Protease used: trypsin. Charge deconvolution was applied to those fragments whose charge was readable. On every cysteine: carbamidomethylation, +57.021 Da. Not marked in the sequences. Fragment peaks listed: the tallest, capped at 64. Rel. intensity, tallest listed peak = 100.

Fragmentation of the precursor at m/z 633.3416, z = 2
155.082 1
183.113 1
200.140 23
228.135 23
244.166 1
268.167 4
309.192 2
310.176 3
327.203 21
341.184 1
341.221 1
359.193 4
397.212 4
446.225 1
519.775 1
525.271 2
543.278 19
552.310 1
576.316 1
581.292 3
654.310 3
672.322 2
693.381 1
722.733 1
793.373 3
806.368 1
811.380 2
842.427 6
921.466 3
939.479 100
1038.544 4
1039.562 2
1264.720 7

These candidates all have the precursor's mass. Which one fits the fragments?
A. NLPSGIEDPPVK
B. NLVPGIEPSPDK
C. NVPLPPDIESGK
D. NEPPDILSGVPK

B (NLVPGIEPSPDK). Matched b and y ions stand at 4 for A, 11 for B, 2 for C and 2 for D.

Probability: 99%
Annotated peaks: int(PG) at 155.08 | a2+ at 200.14 | b2+ at 228.14 | int(PGI) at 268.17 | b3-H2O+ at 309.19 | b3-NH3+ at 310.18 | b3+ at 327.20 | y3-H2O+ at 341.18 | y3+ at 359.19 | int(PGIE) at 397.21 | y4+ at 446.23 | y10++ at 519.78 | y5-H2O+ at 525.27 | y5+ at 543.28 | y11++ at 576.32 | int(PGIEPS) at 581.29 | y6-H2O+ at 654.31 | y6+ at 672.32 | y8+ at 842.43 | y9-H2O+ at 921.47 | y9+ at 939.48 | y10+ at 1038.54